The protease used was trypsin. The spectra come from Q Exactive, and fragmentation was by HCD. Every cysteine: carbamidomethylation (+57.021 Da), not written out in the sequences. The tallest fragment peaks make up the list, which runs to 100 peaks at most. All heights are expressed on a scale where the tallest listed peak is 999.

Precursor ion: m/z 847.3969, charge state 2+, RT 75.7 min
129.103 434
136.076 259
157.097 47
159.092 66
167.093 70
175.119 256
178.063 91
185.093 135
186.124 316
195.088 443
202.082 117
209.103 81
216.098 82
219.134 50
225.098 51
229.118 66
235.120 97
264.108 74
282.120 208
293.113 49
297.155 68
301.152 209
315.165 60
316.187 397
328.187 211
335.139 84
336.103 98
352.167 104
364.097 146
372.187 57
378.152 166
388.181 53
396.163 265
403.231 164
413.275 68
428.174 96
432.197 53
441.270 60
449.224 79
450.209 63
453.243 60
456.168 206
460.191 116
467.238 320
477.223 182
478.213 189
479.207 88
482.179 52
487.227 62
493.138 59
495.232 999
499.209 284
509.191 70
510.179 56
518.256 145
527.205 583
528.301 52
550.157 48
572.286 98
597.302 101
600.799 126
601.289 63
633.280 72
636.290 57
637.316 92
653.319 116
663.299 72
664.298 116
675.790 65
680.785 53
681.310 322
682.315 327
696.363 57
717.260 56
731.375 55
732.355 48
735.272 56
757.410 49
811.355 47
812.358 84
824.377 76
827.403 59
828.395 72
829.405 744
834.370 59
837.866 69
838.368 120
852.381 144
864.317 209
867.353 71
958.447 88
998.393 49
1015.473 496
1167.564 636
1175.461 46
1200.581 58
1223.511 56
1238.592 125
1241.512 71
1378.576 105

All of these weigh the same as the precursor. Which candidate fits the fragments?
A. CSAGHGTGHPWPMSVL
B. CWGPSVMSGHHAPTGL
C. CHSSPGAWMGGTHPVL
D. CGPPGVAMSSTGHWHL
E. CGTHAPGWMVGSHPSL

Final answer: E, CGTHAPGWMVGSHPSL.

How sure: probable
Annotation: Imm-W = 159.09; y2 = 219.13; int GSH-18 = 264.11; int GSH = 282.12; y3 = 316.19; y4 = 453.24; b4 = 456.17; a5 = 499.21; b5-18 = 509.19; b5 = 527.21; y6 = 597.30; b13-18^2+ = 680.79; y7 = 696.36; y8 = 827.40; parent-18^2+ = 838.37; b8 = 867.35; b9 = 998.39; y11 = 1167.56; b12-18 = 1223.51; y12 = 1238.59; b12 = 1241.51; b13 = 1378.58